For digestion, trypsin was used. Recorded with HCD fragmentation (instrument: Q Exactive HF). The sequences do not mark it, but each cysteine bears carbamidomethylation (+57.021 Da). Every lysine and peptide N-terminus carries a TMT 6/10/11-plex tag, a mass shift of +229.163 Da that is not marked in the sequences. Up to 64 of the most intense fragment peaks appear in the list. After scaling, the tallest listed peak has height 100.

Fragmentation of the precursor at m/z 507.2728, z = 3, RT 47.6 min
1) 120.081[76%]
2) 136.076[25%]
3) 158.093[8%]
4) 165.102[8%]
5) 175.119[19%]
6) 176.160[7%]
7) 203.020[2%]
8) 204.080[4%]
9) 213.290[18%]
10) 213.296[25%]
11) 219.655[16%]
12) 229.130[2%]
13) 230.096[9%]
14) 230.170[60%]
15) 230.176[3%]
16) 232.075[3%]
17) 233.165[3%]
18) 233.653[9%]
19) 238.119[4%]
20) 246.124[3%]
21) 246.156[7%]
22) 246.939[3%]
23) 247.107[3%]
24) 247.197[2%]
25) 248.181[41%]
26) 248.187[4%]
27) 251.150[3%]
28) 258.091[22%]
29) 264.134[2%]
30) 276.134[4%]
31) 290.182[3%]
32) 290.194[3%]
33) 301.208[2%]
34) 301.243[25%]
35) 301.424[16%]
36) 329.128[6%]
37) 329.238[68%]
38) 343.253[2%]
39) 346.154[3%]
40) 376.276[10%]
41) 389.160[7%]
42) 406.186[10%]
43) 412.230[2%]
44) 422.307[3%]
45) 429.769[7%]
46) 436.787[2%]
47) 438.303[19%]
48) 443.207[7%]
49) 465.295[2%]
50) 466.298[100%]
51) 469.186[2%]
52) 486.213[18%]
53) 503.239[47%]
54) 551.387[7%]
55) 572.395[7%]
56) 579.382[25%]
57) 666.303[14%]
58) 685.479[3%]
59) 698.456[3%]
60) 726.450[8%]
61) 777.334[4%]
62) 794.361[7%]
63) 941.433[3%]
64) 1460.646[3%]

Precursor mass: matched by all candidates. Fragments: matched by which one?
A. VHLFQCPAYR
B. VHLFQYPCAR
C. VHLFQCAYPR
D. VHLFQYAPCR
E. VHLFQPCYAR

Choice B, VHLFQYPCAR. b and y ions with a match: 10 for A, 13 for B, 10 for C, 11 for D and 11 for E.

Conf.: very strong
Peak labels: 466.298 b2+ | 120.081 imm F | 329.238 b1+ | 230.170 intact tag | 503.239 y4+ | 136.076 imm Y | 579.382 b3+ | 301.243 a1+ | 258.091 internal PC | 438.303 a2+ | 175.119 y1+ | 486.213 y4-NH3+ | 666.303 y5+ | 406.186 y3+ | 233.653 b2++ | 230.096 internal PC-CO | 726.450 b4+ | 158.093 y1-NH3+ | 794.361 y6+ | 389.160 y3-NH3+ | 551.387 a3+ | 246.156 y2+ | 329.128 internal PCA | 777.334 y6-NH3+ | 204.080 internal CA-CO | 276.134 internal FQ | 941.433 y7+ | 232.075 internal CA | 290.194 b3++ | 251.150 internal HL | 698.456 a4+ | 229.130 y2-NH3+